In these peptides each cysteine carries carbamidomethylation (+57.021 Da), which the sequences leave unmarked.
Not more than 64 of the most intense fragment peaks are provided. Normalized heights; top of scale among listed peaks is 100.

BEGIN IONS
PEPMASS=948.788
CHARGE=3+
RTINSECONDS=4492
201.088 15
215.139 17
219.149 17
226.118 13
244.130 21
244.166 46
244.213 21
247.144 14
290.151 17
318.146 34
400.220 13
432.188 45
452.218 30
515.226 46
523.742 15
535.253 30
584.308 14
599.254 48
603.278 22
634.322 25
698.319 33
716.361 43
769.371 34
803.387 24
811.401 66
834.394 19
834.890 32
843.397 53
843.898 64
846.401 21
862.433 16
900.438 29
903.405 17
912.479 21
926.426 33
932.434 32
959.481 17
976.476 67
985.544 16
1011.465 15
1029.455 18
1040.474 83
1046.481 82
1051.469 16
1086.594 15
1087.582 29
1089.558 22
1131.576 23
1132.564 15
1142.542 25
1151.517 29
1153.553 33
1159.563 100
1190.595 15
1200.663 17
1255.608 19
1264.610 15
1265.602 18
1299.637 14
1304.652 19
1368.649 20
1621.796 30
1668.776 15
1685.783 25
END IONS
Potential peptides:
  AEDKPIDYNIPGYNTINDLVM(+15.99)GM(+15.99)TK [0.99]
PTMs: oxidation on M21 and oxidation on M23; Molecular formula: C123H194N30O43S2; Theoretical neutral mass: 2843.3357 Da; Matched intensity: 72%; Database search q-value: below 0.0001; Organism: Entamoeba histolytica; Neutral mass: 2843.342 Da; Stretches of unproven order: A1-E2, D3-D7, P11-Y13, N14-T15, G22-K25
Peak annotations: 1159.563 b10, 1040.474 y9, 1046.481 b9, 976.476 y9-CH4SO, 811.401 y7, 843.898 y15 2+ 13C, 843.397 y15 2+, 599.254 y5, 515.226 b9-NH3 2+, 432.188 internal PGYN, 716.361 internal PIDYNI, 318.146 internal PGY, 769.371 b7, 698.319 y6, 926.426 y8, 1153.553 y10, 834.890 y15-NH3 2+, 932.434 b8, 1621.796 y15-CH4SO, 452.218 y4, 535.253 y5-CH4SO, 1142.542 b10-NH3, 1685.783 y15, 634.322 y6-CH4SO, 1089.558 y10-CH4SO, 603.278 internal PIDYN, 846.401 b15 2+, 244.130 internal DK, 1368.649 y12, 1304.652 y12-CH4SO, 834.394 y15-H2O 2+, 1029.455 b9-NH3, 215.139 internal TI, 862.433 y8-CH4SO, 201.088 b2, 523.742 b9 2+, 1668.776 y15-NH3

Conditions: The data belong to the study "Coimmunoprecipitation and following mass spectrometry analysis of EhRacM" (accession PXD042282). Biological source: Entamoeba histolytica HM-1:IMSS. The study asks which proteins bind the Rho small GTPase EhRacM, a negative regulator of macropinocytosis in Entamoeba histolytica. HA-tagged EhRacM and an empty HA vector (mock) were expressed in trophozoites, crosslinked, and immunoprecipitated with anti-HA. Three independent co-IP pairs were analysed by shotgun proteomics. Digest: trypsin. These spectra were measured on Orbitrap Fusion Lumos.